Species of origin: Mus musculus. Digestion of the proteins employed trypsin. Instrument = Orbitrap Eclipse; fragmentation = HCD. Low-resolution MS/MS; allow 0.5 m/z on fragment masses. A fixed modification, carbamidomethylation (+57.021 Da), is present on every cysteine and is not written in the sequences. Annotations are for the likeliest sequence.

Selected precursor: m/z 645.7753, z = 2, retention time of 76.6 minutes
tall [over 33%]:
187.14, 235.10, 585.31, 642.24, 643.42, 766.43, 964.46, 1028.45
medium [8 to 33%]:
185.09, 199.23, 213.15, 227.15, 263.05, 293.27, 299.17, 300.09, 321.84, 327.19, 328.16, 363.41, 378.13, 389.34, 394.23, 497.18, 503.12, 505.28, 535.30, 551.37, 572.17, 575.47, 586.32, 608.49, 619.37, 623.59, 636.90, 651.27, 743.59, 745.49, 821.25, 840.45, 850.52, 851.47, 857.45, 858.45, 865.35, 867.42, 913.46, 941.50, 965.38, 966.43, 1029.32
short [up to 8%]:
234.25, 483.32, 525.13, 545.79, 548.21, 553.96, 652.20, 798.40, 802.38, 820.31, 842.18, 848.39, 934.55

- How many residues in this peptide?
  Residue count: 10.

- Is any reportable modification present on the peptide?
  No, none.

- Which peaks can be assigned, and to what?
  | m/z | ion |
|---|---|
| 505.28 | y4 |
| 619.37 | y5 |
| 766.43 | y6 |
| 913.46 | y7 |
| 1028.45 | y8 |
| 263.05 | b2 |
| 378.13 | b3 |
| 525.13 | b4 |
| 857.45 | b7 |
| 235.10 | a2 |
| 497.18 | a4 |
| 636.90 | parent-H2O++ |
| 1029.32 | y8 isotope |

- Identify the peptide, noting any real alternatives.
    MMDFFNAQMR (confidence 0.99)